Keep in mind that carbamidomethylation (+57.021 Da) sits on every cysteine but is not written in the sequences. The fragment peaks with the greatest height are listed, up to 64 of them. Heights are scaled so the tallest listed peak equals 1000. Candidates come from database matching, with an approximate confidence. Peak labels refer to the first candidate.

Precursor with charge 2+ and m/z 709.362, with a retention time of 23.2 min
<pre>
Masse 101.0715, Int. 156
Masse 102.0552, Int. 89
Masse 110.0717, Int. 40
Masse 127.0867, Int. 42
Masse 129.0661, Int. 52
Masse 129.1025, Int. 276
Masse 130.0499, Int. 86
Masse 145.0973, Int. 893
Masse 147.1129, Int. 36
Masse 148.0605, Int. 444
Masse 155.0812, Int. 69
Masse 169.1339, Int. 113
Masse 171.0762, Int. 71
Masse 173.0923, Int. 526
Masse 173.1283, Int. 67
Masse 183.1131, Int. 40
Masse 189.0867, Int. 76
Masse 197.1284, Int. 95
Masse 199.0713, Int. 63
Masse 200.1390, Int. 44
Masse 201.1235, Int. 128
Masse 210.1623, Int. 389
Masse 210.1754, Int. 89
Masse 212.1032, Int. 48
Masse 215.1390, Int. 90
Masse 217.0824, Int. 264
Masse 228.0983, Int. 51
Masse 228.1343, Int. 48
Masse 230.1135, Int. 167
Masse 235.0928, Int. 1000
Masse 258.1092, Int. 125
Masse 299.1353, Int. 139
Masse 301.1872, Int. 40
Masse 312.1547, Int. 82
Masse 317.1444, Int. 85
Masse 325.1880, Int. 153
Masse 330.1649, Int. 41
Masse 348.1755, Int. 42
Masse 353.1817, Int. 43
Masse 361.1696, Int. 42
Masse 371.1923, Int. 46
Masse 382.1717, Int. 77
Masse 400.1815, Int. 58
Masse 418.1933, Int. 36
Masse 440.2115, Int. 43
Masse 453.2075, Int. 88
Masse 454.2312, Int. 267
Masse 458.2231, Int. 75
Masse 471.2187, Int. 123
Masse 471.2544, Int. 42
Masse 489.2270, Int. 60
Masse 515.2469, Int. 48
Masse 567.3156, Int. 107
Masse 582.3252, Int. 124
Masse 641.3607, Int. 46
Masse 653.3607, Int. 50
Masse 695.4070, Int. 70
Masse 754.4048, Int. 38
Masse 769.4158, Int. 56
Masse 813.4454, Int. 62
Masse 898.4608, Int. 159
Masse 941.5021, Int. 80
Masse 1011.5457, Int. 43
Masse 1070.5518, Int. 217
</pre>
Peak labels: 148.0605 (y1), 235.0928 (y2), 348.1755 (y3), 173.0923 (b2), 230.1135 (b3), 317.1444 (b4), 418.1933 (b5), 489.2270 (b6), 813.4454 (b9), 941.5021 (b10), 471.2544 (b10^2), 1070.5518 (b11), 130.0499 (y1-H2O), 217.0824 (y2-H2O), 330.1649 (y3-H2O), 155.0812 (b2-H2O), 212.1032 (b3-H2O), 299.1353 (b4-H2O), 400.1815 (b5-H2O), 471.2187 (b6-H2O), 145.0973 (a2), 129.0661 (int. AG), 169.1339 (int. PV-CO), 171.0762 (int. ST-H2O), 173.1283 (int. IS-CO), 183.1131 (int. IS-H2O), 189.0867 (int. ST), 197.1284 (int. PV), 200.1390 (int. AK), 201.1235 (int. IS), 228.1343 (int. VQ), 258.1092 (int. QE), 301.1872 (int. TAK), 325.1880 (int. PVQ), 353.1817 (int. QEI-H2O), 371.1923 (int. QEI), 454.2312 (int. PVQE), 458.2231 (int. QEIS), 567.3156 (int. PVQEI), 101.0715 (Imm-Q), 102.0552 (Imm-E)
Potential peptides:
  TAGSTAKPVQEISE, probability 99%
Modified residues: none
Molecular formula: C59H100N16O24
Monoisotopic mass: 1416.7096 Da
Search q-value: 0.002
Precursor neutral mass: 1416.709 Da

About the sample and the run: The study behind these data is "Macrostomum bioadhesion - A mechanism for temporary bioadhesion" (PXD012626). Sample species: Macrostomum lignano. Conditions of this sample: strain: DV1. The digesting enzyme was trypsin. Instrument: Q Exactive, HCD.